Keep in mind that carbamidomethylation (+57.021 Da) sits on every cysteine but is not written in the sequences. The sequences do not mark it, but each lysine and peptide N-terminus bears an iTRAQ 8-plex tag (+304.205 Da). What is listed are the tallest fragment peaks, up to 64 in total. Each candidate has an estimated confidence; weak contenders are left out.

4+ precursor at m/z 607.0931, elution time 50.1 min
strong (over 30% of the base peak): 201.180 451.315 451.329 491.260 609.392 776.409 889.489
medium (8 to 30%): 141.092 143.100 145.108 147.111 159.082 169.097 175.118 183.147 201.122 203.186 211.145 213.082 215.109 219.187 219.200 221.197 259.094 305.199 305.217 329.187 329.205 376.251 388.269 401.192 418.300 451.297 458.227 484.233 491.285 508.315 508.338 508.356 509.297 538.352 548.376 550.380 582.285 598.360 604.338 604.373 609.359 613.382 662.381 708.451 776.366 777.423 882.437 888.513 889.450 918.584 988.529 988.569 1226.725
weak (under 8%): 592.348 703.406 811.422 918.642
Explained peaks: 451.32 = y1 +K; 508.34 = y2 +G; 609.39 = y3 +T; 305.20 = y3^2; 708.45 = y4 +V; 918.58 = y6 +PI; 376.25 = b1 +A; 491.29 = b2 +D; 776.41 = b5 +LGD; 889.49 = b6 +L; 988.57 = b7 +V
Ranked matches:
#1 ADLGDLVFAEATPIVTGK (99%)
PTMs: only the fixed ones
Elemental formula: C96[13C]14H181N25[15N]2O33
Calculated mass: 2424.3726 Da
Precursor error: -12.0 ppm
Explained intensity: 35%
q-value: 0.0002
From protein: Thioesterase domain-containing protein (Ahy_B04g073243, A0A444ZQ12)
Taxon: Arachis hypogaea
Measured neutral mass: 2424.343 Da
Residues whose order the peaks leave open: L3-D5, F8-T12, P13-I14

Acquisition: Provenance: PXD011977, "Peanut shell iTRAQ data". Sample origin: Arachis hypogaea. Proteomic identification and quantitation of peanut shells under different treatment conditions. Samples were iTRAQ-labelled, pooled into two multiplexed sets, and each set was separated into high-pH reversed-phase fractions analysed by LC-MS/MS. Protein cleavage by trypsin. MS instrument: TripleTOF 5600.